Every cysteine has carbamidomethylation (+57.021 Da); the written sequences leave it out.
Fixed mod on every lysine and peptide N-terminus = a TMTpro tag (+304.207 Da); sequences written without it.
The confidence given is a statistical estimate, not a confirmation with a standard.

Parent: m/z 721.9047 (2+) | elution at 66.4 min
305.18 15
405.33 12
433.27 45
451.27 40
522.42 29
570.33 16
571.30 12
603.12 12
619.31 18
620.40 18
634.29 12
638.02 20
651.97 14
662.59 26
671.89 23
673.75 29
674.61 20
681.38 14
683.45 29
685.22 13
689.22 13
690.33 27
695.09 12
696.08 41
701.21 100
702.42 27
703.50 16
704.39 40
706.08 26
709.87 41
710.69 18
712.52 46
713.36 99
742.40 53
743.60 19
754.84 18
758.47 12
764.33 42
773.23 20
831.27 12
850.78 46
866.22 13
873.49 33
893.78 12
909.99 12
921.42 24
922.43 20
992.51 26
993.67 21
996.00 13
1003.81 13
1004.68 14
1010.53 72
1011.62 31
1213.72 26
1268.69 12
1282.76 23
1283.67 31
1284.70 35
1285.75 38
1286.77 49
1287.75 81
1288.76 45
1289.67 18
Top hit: QHMGYAK
Match confidence: confident, 98%
Not ruled out: none found
PTMs: only the fixed ones
Elemental formula: C52[13C]14H105N13[15N]4O16S
Error: -3.4 ppm
Matched intensity: 30%
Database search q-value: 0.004
From protein: Luc7-like protein 3 (LUC7L3, O95232)
Protein's organism: Homo sapiens
Neutral mass: 1441.795 Da
Peaks accounted for: precursor-H2O²⁺ = 713.36, y_6 = 1010.53, y_4 = 742.40, b_1 = 433.27, y_1 = 451.27, y_5 = 873.49, y_6 13C = 1011.62, y_2 = 522.42, b_3-H2O = 683.45, b_6 = 992.51, b_5 = 921.42, y_4 13C = 743.60, b_2 = 570.33, b_4 = 758.47, a_1 = 405.33

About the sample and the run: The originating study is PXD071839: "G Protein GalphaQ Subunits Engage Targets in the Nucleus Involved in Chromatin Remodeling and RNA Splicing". Sample from Homo sapiens. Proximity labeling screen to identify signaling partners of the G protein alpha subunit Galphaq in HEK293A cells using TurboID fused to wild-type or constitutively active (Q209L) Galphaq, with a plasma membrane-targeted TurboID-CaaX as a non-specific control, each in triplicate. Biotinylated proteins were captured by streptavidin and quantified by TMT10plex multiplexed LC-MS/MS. Sample details: strain: HEK293A; material: cells; extract: streptavidin pulldown of biotinylated proteins; multiplexed conditions: Galphaq(Q209L)-TurboID, Galphaq(wild type)-TurboID, TurboID-CaaX control. Proteins were subjected to digestion with trypsin. Acquisition details: instrument Orbitrap Fusion, fragmentation CID. MS2 resolution: low (0.5 m/z tolerance).